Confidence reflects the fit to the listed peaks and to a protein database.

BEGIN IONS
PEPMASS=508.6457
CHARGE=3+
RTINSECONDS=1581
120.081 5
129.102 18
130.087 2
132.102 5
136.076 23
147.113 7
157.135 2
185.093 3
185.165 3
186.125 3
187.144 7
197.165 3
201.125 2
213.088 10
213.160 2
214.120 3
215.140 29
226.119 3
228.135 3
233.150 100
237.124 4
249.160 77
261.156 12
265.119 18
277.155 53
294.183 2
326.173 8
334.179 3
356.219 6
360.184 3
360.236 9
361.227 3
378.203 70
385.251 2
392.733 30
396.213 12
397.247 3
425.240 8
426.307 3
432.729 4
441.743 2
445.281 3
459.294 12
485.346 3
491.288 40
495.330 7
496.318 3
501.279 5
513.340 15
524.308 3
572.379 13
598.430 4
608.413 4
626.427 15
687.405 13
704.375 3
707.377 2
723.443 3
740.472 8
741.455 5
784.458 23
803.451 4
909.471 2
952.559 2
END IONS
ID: KILASLNPDIVVNK
Confidence: 0.99
Modifications: none
Elemental formula: C69H122N18O20
Monoisotopic mass: 1522.9083 Da
Precursor mass error: +4.6 ppm
Intensity explained: 28%
Bond coverage: 9 of 13
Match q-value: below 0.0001
Protein's organism: Methanococcus maripaludis
Precursor neutral mass: 1522.915 Da
Residues whose order the peaks leave open: K1-A4
Peak labels: {"147.113": "y1", "261.156": "y2", "459.294": "y4", "572.379": "y5", "687.405": "y6", "784.458": "y7", "392.733": "y7^2", "426.307": "b4", "513.340": "b5", "626.427": "b6", "740.472": "b7", "952.559": "b9", "129.102": "y1-H2O", "130.087": "y1-NH3", "495.330": "b5-H2O", "496.318": "b5-NH3", "608.413": "b6-H2O", "723.443": "b7-NH3", "524.308": "b10-H2O^2", "485.346": "a5", "598.430": "a6", "326.173": "int PDI", "425.240": "int PDIV"}

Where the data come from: Species in the dataset: Nitratidesulfovibrio vulgaris str. Hildenborough and Methanococcus maripaludis S2. Recorded for this sample: treatment: monoculture; material: whole cells; medium: CCMA medium, anaerobic, 37 °C; time: stationary phase. enzyme=trypsin. The instrument in this experiment was Orbitrap Exploris 480; ions were fragmented by HCD.